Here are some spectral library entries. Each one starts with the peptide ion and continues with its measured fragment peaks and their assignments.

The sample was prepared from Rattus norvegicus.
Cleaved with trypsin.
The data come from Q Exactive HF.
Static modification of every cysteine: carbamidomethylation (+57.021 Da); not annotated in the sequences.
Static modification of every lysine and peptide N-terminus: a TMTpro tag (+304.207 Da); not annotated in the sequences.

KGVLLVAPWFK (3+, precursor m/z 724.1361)
[1119.774, 1000] b5+,[881.520, 764] y4+,[1218.843, 716] b6+,[1006.690, 618] b4+,[1289.881, 504] b7+,
[598.388, 434] y2+,[451.320, 359] y1+,[893.606, 319] b3+,[952.558, 261] y5+,[784.468, 225] y3+,
[1133.759, 162],[2015.273, 152],[1091.780, 151] a5+,[1062.722, 150],[865.611, 139] a3+,
[1190.848, 109] a6+,[284.139, 108] int PW,[230.170, 100],[1859.156, 91],[2010.256, 91],
[120.081, 89] immonium F,[256.144, 89] int PW-CO,[305.214, 87] whole tag,[1006.701, 85],[1051.627, 74] y6+,
[978.696, 73] a4+,[964.655, 72],[441.264, 71] y4++,[522.357, 69],[794.538, 69] b2+,
[1058.707, 67],[1129.745, 66],[2170.396, 62] parent+,[159.092, 61] immonium W,[635.441, 61],
[959.640, 60],[388.288, 56],[1849.115, 52],[851.571, 49],[726.401, 43],
[1033.725, 42],[125.071, 41],[136.076, 40],[721.385, 40],[1007.622, 40],
[737.522, 40],[1164.709, 39] y7+,[846.555, 37],[283.144, 36],[233.180, 35],
[110.071, 34],[183.149, 33],[963.652, 32],[323.225, 31],[1007.139, 30],
[767.441, 30] y3-NH3+,[737.515, 26] b1+,[579.384, 25],[1939.226, 24],[1261.886, 24] a7+,
[348.257, 23],[311.139, 23],[733.469, 23],[431.208, 23] int PWF,[1277.795, 23] y8+,
[652.358, 23],[850.567, 23],[141.102, 22] int AP-CO,[169.097, 22] int AP,[738.482, 21],
[232.177, 21],[440.283, 21],[1105.762, 21],[404.283, 21],[355.174, 19] int APW,
[962.649, 18],[936.659, 18],[849.566, 18],[548.376, 18],[517.367, 18],
[582.397, 17],[564.404, 17],[710.491, 17],[958.640, 16],[175.119, 16],
[567.345, 16],[1433.883, 15] y10+,[862.567, 15],[931.644, 14],[1503.812, 14],
[391.161, 14],[577.379, 14],[450.317, 14],[521.354, 14],[1100.748, 13],
[1545.017, 13],[634.437, 13],[577.312, 13],[695.868, 12],[211.144, 12]
Estimated confidence: 0.99

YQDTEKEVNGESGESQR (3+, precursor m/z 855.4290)
[2564.269, 1000] parent+,[2408.148, 765],[2404.135, 438],[2391.128, 160],[2386.115, 150],
[1853.911, 105] y14+,[711.363, 92] b3+,[2334.105, 87],[963.412, 84] y9+,[2546.251, 81],
[1062.482, 69] y10+,[1502.791, 67] b7+,[2251.024, 65],[663.306, 62] y6+,[2260.070, 55],
[1623.823, 50] y12+,[849.368, 48] y8+,[230.170, 47],[175.119, 44] y1+,[468.277, 42] b1+,
[390.210, 41] y3+,[2242.998, 40],[1191.524, 39] y11+,[1715.910, 36] b9+,[2096.999, 36] y16+,
[751.436, 34],[1901.970, 34] b11+,[1601.866, 34] b8+,[1696.793, 31],[305.214, 31] whole tag,
[138.055, 29],[2433.126, 28],[2374.111, 26],[941.455, 26] b5+,[2175.070, 26] b14+,
[233.180, 25],[1373.753, 23] b6+,[596.336, 22] b2+,[204.087, 21],[440.283, 21] a1+,
[1968.936, 21] y15+,[750.432, 20],[2378.118, 19],[2078.984, 19] y16-H2O+,[1346.678, 18],
[1693.780, 18],[2317.083, 16],[186.076, 16],[323.225, 16],[2438.152, 16],
[2255.021, 15],[1445.747, 14],[576.273, 14] y5+,[946.389, 13] y9-NH3+,[1752.867, 13] y13+,
[171.076, 12],[1699.800, 12],[2365.131, 12],[637.385, 11],[1474.801, 10] a7+,
[1989.001, 10] b12+
Estimated confidence: 0.99

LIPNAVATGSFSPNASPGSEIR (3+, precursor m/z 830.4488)
[813.516, 1000] b5+,[1027.517, 820] y10+,[531.383, 806] b2+,[742.479, 434] b4+,[1114.549, 420] y11+,
[658.352, 382] y6+,[912.584, 360] b6+,[212.103, 235] int PN,[745.385, 183] y7+,[418.299, 182] b1+,
[120.081, 177] immonium F,[983.621, 176] b7+,[1261.619, 161] y12+,[283.140, 151] int PNA,[1405.672, 146] y14+,
[1919.055, 129],[1348.651, 108] y13+,[1506.719, 106] y15+,[2446.248, 98],[930.464, 96] y9+,
[733.453, 89],[2017.119, 87],[1577.757, 85] y16+,[288.203, 80] y2+,[175.119, 73] y1+,
[2130.201, 72],[2488.330, 69],[451.320, 64],[628.436, 64] b3+,[1805.977, 61],
[1084.669, 60] b8+,[323.225, 57],[530.381, 57],[1210.712, 54] b10-H2O+,[641.326, 54] y6-NH3+,
[1010.491, 52] y10-NH3+,[1123.678, 48] b9-H2O+,[110.071, 45],[370.172, 43] int SPNA,[1559.746, 40] y16-H2O+,
[785.521, 39] a5+,[1192.702, 34],[884.589, 34] a6+,[305.215, 34] whole tag,[1228.723, 34] b10+,
[299.135, 33] int SPN,[1890.056, 33],[812.513, 33],[1387.658, 31] y14-H2O+,[230.170, 30],
[1488.707, 29] y15-H2O+,[636.400, 29],[1990.129, 29],[173.092, 28] int AT,[782.477, 28],
[766.443, 28],[503.388, 27] a2+,[337.187, 27],[522.357, 26],[235.108, 25] int SF,
[913.437, 25] y9-NH3+,[1009.579, 25],[184.108, 24] int PN-CO,[167.082, 23] int SP-H2O,[406.760, 23],
[1009.064, 23],[1066.657, 22] b8-H2O+,[254.146, 22],[561.300, 22] y5+,[1219.716, 22],
[228.098, 21],[387.133, 21],[382.208, 21] int PNAV,[1097.526, 21] y11-NH3+,[1316.771, 20],
[1096.538, 20] y11-H2O+,[390.304, 20] a1+,[571.252, 19],[207.113, 19] int SF-CO,[371.156, 19] int PGSE,
[185.092, 18] int SP,[1084.541, 18],[171.113, 18] int AV,[1141.693, 18] b9+,[353.146, 17],
[352.161, 17],[281.125, 17] int SPN-H2O,[598.320, 17],[848.483, 17],[714.485, 17] a4+,
[325.151, 17],[817.424, 16],[728.358, 16] y7-NH3+,[157.097, 15] int SP-CO,[458.170, 15],
[143.118, 14] int AV-CO,[911.582, 14],[155.081, 14] int PG,[453.245, 14] int PNAVA,[1462.824, 14] b12+
Estimated confidence: 0.99

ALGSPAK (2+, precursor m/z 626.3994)
[1097.680, 1000],[1252.798, 871],[1093.669, 356],[376.252, 266] b1+,[620.413, 209],
[451.320, 159] y1+,[230.170, 158],[634.392, 142],[489.336, 141] b2+,[619.410, 133] y3+,
[305.214, 131] whole tag,[1140.668, 114],[764.467, 110],[546.358, 104] b3+,[323.225, 100],
[1023.636, 90],[1079.667, 86],[1112.673, 85],[633.389, 83] b4+,[110.071, 81],
[348.257, 77] a1+,[877.550, 68],[605.395, 67] a4+,[1053.636, 65],[765.425, 63],
[707.445, 62],[577.381, 57],[802.483, 50],[388.289, 50],[1225.758, 50],
[737.517, 49],[1122.657, 48],[233.180, 45],[583.398, 42],[878.568, 39],
[763.465, 38] y5+,[1070.639, 38],[461.341, 35] a2+,[1034.670, 34],[708.404, 33],
[465.292, 30],[1065.625, 30],[1075.657, 30],[948.589, 29],[1234.790, 28],
[440.283, 26],[1125.671, 24],[706.444, 24] y4+,[985.549, 22],[522.357, 22] y2+,
[468.278, 21],[967.539, 21],[582.398, 21],[1067.646, 21],[609.347, 20],
[981.537, 20],[581.395, 20],[876.549, 20] y6+,[878.504, 19],[1147.753, 18],
[464.292, 18],[722.433, 17],[173.149, 17],[616.383, 17],[460.278, 17],
[175.119, 17],[962.525, 16],[940.548, 16],[1119.758, 16],[580.392, 15],
[516.285, 15],[1025.641, 15],[1005.617, 15],[801.479, 14] b6+,[296.201, 14],
[820.497, 14],[774.490, 14],[484.308, 13],[991.629, 13],[248.194, 13],
[646.411, 12],[136.076, 12],[719.425, 12],[956.553, 11],[1207.750, 11],
[865.556, 11],[794.472, 11],[539.315, 11],[179.170, 10],[1718.958, 10],
[120.081, 10],[549.283, 10],[463.286, 10],[715.429, 10],[1722.987, 10],
[906.609, 10]
Estimated confidence: 0.99

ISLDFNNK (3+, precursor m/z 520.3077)
[120.081, 1000] immonium F,[733.442, 900] b4+,[451.320, 455] y1+,[1040.605, 393],[505.331, 370] b2+,
[418.299, 342] b1+,[305.215, 336] whole tag,[649.421, 295],[388.288, 236],[322.188, 213],
[565.364, 211] y2+,[618.415, 141] b3+,[487.320, 138] b2-H2O+,[662.380, 124] y3-NH3+,[348.257, 111],
[719.405, 111],[581.217, 107],[230.170, 100],[110.071, 94],[390.304, 93] a1+,
[175.119, 93],[943.554, 91],[679.407, 89] y3+,[548.337, 88] y2-NH3+,[235.108, 85],
[645.352, 80],[886.484, 77],[846.500, 76],[885.477, 70],[392.193, 70],
[136.076, 69],[880.461, 62],[552.368, 60],[461.305, 59],[159.092, 58],
[712.258, 55],[879.463, 53],[883.471, 52],[181.097, 50],[763.464, 48],
[295.140, 46],[323.225, 46],[173.129, 45] int SL-CO,[590.420, 43] a3+,[233.180, 43],
[262.119, 43] int FN,[600.404, 41] b3-H2O+,[538.352, 41],[880.516, 41] b5+,[852.516, 40] a5+,
[617.360, 40],[194.648, 39],[201.123, 39] int SL,[783.295, 39],[440.283, 38],
[690.375, 37],[619.374, 36],[694.409, 35],[664.416, 34],[229.101, 34],
[857.469, 33],[809.447, 32] y4-NH3+,[668.442, 32],[882.472, 30],[555.358, 29],
[492.310, 28],[907.447, 28],[167.118, 27],[217.097, 27],[328.132, 27],
[365.209, 27],[994.553, 26] b6+,[278.150, 25],[316.151, 25] int SLD,[434.257, 25],
[572.410, 24],[366.267, 24],[229.118, 24] int LD,[421.187, 24],[436.254, 24],
[232.177, 23],[406.262, 22],[1123.696, 22],[195.113, 21],[628.343, 20],
[153.102, 20],[375.166, 19],[245.092, 19],[377.146, 19] int DFN,[158.092, 18],
[476.278, 18],[212.067, 18],[609.315, 18],[749.400, 18],[797.384, 17],
[715.432, 17] b4-H2O+,[248.194, 17],[184.072, 17],[783.419, 16],[175.086, 14]
Estimated confidence: 0.99